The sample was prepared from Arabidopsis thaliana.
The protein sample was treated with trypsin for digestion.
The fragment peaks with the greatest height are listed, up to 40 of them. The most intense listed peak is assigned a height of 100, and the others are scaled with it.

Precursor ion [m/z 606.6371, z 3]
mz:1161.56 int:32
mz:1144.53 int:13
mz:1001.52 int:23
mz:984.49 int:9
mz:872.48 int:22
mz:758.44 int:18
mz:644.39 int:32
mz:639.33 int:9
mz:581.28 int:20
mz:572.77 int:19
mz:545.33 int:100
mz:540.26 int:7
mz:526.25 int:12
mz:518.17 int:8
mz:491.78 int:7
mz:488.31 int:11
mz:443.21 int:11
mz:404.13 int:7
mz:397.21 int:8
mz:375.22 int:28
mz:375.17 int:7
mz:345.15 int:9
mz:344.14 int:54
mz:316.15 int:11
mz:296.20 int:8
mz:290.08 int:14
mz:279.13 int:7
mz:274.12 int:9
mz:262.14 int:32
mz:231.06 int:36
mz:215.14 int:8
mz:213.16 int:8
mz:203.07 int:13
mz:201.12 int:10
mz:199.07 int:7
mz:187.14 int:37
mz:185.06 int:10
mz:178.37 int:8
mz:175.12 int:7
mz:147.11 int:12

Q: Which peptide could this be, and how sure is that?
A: DDLVTLC(+57.02)ENNVGLLDK
Reliability: 99%
Other candidates: none in contention

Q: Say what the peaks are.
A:
ion	m/z
y5	545.33
b3	344.14
internal TL-CO	187.14
b2	231.06
y6	644.39
y2	262.14
y10	1161.56
y3	375.22
y9	1001.52
y8	872.48
y10++	581.28
y10-NH3++	572.77
y7	758.44
internal C(+57.02)E	290.08
y10-NH3	1144.53
a2	203.07
b5-H2O	526.25
y1	147.11
y4	488.31
a3	316.15
b4	443.21
internal VT	201.12
b6-H2O	639.33
internal LC(+57.02)	274.12
y9-NH3	984.49
internal TL	215.14
internal LV	213.16

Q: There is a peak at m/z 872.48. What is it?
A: Identity of m/z 872.48: y8 - the last 8 residues (NNVGLLDK), charge 1+.

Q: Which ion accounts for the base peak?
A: m/z 545.33 is identified as y5, representing the last 5 residues (GLLDK), charge 1+.